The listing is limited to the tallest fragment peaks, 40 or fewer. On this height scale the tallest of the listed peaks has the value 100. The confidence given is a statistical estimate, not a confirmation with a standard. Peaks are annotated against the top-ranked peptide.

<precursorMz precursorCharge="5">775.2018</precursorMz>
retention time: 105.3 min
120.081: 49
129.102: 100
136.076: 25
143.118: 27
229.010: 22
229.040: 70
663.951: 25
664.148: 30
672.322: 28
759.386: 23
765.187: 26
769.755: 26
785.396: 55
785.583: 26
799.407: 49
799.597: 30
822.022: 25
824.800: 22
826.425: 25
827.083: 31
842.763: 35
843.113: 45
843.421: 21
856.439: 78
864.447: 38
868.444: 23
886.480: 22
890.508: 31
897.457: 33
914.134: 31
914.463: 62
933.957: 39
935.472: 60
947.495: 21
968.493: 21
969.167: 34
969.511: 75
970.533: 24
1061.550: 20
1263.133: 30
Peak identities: {"b(8)": 856.439, "b(9)": 969.511, "y(24)^3": 935.472, "b(7)": 785.396, "imm F": 120.081, "y(8)": 890.508, "b(6)": 672.322, "y(21)^3": 826.425, "y(25)^3": 968.493}
Leading candidate: KDLADELALVDVIEDKLKGEM[+15.9949]M[+15.9949]DLQHGSLFLRTP, probability 0.60; or none of these, probability 0.40
Observed mass: 3870.973 Da

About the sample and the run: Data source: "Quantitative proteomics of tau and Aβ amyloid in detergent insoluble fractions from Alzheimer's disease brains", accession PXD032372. The origin of the sample is Homo sapiens. Cleaved with Lys-N. The measurements used Orbitrap Eclipse as the mass spectrometer and HCD for fragmentation.